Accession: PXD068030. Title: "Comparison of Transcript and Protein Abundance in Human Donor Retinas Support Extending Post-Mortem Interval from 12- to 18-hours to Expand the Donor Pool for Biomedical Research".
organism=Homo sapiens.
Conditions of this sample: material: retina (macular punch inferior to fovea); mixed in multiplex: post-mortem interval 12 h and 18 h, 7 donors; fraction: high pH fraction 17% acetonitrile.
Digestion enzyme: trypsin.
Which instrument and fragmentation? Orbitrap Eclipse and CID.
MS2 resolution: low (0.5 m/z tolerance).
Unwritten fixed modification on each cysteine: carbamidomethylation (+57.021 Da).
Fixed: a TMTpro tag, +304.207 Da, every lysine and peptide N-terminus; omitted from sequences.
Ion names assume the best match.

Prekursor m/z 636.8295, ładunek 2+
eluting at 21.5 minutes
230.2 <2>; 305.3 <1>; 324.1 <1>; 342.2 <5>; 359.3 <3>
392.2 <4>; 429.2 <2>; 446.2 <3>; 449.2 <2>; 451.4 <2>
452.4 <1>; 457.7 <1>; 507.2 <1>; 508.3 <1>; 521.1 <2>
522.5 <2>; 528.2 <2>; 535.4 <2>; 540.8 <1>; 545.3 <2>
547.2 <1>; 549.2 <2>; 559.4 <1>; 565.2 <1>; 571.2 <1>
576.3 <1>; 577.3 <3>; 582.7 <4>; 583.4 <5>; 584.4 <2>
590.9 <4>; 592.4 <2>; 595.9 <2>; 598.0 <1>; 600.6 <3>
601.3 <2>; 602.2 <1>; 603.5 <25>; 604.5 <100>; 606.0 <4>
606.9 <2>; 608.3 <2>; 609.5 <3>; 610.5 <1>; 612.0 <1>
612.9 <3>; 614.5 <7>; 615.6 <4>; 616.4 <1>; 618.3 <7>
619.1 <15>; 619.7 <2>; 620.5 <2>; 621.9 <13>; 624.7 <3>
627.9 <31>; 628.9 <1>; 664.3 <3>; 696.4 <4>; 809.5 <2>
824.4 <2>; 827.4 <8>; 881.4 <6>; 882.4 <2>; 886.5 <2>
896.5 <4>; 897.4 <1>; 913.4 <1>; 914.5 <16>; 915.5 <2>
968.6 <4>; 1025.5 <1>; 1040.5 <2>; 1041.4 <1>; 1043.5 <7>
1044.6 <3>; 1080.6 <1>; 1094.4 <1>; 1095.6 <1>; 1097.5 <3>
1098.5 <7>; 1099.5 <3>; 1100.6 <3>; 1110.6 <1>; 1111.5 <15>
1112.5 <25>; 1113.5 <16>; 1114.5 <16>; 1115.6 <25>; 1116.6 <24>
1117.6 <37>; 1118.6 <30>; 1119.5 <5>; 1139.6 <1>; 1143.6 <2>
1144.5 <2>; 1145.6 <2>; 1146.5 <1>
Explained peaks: 359.3 is y(3) +PSR | 446.2 is y(4) +S | 609.5 is y(5) +Y | 696.4 is y(6) +S | 881.4 is y(8) +GQ | 392.2 is b(1) +S | 577.3 is b(3) +GQ | 664.3 is b(4) +S | 827.4 is b(5) +Y | 914.5 is b(6) +S | 1098.5 is b(8) +PS | 342.2 is y(3)-NH3 | 896.5 is b(6)-H2O | 627.9 is prec-H2O²⁺ | 610.5 is y(5) iso1 | 882.4 is y(8) iso1 | 915.5 is b(6) iso1 | 1099.5 is b(8) iso1
Leading candidate: SGQSYSPSR (confidence 0.90)
Chemical formula: C47[13C]7H86N14[15N]2O19
Precursor mass error: +1.1 ppm
Explained intensity: 18%
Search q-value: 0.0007
From protein: ATPase WRNIP1 (WRNIP1, Q96S55)
Protein positions: 465-473
Organism: Homo sapiens
Order taken from the database: G2-Q3, P7-S8